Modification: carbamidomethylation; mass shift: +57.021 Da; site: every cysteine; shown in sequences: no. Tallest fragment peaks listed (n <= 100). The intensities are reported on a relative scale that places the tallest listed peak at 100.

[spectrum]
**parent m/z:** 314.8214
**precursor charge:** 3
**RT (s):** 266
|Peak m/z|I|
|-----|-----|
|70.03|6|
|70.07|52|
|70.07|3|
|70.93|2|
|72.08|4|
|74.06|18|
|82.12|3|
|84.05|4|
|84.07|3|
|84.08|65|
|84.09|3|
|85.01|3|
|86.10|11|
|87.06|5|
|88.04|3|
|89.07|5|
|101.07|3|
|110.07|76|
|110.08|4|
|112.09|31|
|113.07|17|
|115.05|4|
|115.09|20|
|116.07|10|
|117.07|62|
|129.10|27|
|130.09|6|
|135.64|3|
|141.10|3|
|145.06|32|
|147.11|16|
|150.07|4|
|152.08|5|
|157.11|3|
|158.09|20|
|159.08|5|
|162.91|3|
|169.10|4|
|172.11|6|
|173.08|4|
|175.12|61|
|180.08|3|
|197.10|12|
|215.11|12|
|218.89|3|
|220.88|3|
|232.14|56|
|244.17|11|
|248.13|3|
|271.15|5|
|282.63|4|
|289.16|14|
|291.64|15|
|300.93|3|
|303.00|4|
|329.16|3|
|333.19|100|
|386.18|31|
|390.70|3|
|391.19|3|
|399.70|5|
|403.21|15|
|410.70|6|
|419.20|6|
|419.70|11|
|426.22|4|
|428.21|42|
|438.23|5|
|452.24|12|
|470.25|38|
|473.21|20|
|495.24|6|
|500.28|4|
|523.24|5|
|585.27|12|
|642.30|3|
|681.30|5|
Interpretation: SGGRDHTGR
Confidence in the match: 99%
Precursor mass error: -0.4 ppm; Backbone bonds with an ion: 7 of 8; From protein: Large ribosomal subunit protein uL2m (MRPL2, Q5T653); Residues whose order the peaks leave open: G3-R4
Peak labels: imm. T 74.06 | GG-CO internal 87.06 | imm. D 88.04 | imm. H 110.07 | imm. R-NH3 112.09 | GG internal 115.05 | a2 117.07 | b2 145.06 | y1-H2O 157.11 | y1-NH3 158.09 | TG internal 159.08 | y1 175.12 | y2-NH3 215.11 | y2 232.14 | GGR internal 271.15 | GRD internal 329.16 | y3 333.19 | GGRD internal 386.18 | y7-H2O^2 390.70 | y7-NH3^2 391.19 | y7^2 399.70 | y8-H2O^2 419.20 | y8-NH3^2 419.70 | y8^2 428.21 | y4-H2O 452.24 | y4 470.25 | b5 473.21 | y5 585.27

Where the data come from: The sample was prepared from Homo sapiens. The sample was digested using trypsin. The fragments were produced by HCD.